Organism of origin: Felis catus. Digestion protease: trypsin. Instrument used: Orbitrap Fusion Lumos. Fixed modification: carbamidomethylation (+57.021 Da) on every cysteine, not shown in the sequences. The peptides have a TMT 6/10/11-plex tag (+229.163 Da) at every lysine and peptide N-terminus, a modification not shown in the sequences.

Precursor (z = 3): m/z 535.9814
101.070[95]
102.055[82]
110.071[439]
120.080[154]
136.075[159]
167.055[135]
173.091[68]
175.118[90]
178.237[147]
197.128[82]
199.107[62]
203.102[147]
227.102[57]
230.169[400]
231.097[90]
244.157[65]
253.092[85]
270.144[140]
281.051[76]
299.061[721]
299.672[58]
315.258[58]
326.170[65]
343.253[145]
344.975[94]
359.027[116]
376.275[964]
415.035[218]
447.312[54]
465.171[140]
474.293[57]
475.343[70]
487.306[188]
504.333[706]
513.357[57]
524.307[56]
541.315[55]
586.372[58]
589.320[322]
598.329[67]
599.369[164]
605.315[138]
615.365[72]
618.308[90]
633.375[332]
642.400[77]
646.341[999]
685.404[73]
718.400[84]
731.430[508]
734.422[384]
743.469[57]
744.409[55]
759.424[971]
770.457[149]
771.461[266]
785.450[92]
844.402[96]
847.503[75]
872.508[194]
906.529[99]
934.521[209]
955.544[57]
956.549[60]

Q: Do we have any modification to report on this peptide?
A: Nope.

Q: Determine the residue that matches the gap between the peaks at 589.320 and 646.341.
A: That is a gap of 57.021, so it matches glycine (G) (residue mass 57.021).

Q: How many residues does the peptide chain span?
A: Residue count: 10.

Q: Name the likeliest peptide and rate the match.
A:
1) LMDGILTEQK (confident, 99%)

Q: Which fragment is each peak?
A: y1 376.28; y2 504.33; y3 633.38; y4 734.42; y5 847.50; b1 343.25; b2 474.29; b3 589.32; b4 646.34; b5 759.42; b6 872.51; y2-NH3 487.31; y2-NH3++ 244.16; y3-H2O 615.37; b7-H2O 955.54; a1 315.26; a5 731.43; int(TE-CO) 203.10; int(TE) 231.10; imm(Q) 101.07; imm(E) 102.06; whole tag 230.17; b7-H2O 13C 956.55